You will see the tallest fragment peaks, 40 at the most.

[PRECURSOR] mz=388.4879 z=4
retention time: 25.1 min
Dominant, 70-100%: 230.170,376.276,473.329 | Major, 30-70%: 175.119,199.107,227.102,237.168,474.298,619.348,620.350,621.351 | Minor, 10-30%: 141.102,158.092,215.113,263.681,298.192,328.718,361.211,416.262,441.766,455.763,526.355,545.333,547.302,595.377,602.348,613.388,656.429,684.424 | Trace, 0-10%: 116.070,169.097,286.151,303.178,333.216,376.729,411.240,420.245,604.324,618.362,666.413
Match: PEPAK(tmt)SAPAPK(tmt)
ID confidence: 0.99
Mods: a TMT 6/10/11-plex tag on K5 and a TMT 6/10/11-plex tag on K11
Theoretical neutral mass: 1549.9234 Da
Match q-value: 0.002
Observed mass: 1549.922 Da
Peak labels: y2+ (473.33), y1+ (376.28), tag ion (230.17), y2++ (237.17), a2+ (199.11), b2+ (227.10), internal PAK(tmt)SA (684.42), y3-H2O+ (526.36), internal PAK(tmt)S (613.39), b7++ (455.76), b5++ (376.73), b6++ (420.25), b6-H2O++ (411.24)

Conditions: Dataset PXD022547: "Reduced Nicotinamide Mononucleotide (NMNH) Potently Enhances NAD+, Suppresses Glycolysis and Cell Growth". Sample species: Homo sapiens. Sample conditions: material: cultured cells. The enzyme used for digestion was trypsin. Mass spectrometer Orbitrap Fusion Lumos, fragmentation HCD.